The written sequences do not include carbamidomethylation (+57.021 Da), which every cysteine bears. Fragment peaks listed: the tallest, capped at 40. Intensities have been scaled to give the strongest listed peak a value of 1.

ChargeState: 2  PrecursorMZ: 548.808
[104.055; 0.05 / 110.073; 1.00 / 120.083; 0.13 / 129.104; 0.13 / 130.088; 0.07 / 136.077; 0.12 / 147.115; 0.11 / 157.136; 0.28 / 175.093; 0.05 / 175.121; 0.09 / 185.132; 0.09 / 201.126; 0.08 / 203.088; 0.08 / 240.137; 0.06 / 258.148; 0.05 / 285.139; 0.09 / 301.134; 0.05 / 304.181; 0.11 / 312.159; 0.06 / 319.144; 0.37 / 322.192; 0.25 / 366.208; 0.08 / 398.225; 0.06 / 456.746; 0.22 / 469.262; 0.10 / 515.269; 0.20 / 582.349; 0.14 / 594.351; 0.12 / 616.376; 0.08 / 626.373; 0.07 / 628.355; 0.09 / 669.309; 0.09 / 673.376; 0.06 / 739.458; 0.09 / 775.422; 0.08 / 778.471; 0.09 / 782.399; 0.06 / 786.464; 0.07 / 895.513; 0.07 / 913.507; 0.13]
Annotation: 110.073 [imm H] | 319.144 [y(2)] | 157.136 [a(2)] | 322.192 [b(3)] | 456.746 [y(7)++] | 515.269 [y(4)] | 582.349 [b(5)] | 120.083 [imm F] | 136.077 [imm Y] | 304.181 [b(3)-H2O] | 469.262 [b(4)] | 778.471 [b(7)] | 628.355 [y(5)] | 185.132 [b(2)] | 285.139 [internal-HF] | 775.422 [y(6)] | 398.225 [internal-LHF] | 301.134 [y(2)-H2O]
Plausible peptides:
1) ALHFLPVHY 99%
Chemical formula: C55H77N13O11
Monoisotopic mass: 1095.5866 Da
Intensity explained: 66%
Backbone bonds with an ion: 5 of 8
Observed mass: 1095.601 Da
Termini: one end was not made by the enzyme
Residues whose order the peaks leave open: A1-L2, P6-V7, H8-Y9

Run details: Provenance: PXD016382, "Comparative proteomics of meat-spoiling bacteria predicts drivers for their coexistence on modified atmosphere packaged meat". Sample details: material: bacterial cells; medium: meat simulation medium; time: exponential growth phase. The peptides result from digestion with trypsin. The instrument in this experiment was Q Exactive HF-X; ions were fragmented by HCD.